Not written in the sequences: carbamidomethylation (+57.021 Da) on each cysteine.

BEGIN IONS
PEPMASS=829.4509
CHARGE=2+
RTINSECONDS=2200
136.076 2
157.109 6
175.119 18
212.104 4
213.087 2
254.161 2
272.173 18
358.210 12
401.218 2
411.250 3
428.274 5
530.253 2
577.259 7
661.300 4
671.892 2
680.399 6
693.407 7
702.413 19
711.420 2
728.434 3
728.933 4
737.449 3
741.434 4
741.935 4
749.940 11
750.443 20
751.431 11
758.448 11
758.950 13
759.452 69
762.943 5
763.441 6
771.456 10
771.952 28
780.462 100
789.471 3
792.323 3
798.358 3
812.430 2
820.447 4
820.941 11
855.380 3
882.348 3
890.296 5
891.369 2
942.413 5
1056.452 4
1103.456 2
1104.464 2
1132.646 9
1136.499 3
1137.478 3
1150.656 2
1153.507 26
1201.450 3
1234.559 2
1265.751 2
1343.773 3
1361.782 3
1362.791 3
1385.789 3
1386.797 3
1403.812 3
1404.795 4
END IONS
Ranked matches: {"GSVGAEAPGRPPGPRPR": 0.40, "RGGGGTDLGPPAPPRPR": 0.20}
Explained peaks (top candidate):
272.173  y(2)
175.119  y(1)
820.941  precursor-NH3^2+
157.109  y(1)-H2O
428.274  y(3)
820.447  precursor-H2O^2+
411.250  y(3)-NH3
254.161  y(2)-H2O

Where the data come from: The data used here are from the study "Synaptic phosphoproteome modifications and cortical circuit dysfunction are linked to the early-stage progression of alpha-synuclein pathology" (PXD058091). Sample: Mus musculus. Sample conditions: strain: C57; material: sensorimotor cortex homogenate; treatment: alpha-synuclein preformed fibrils; time: 3 months post-injection; extract: phosphopeptide enrichment (PolyMAC). Protease used: trypsin. The measurements used Orbitrap Fusion Lumos as the mass spectrometer and HCD for fragmentation.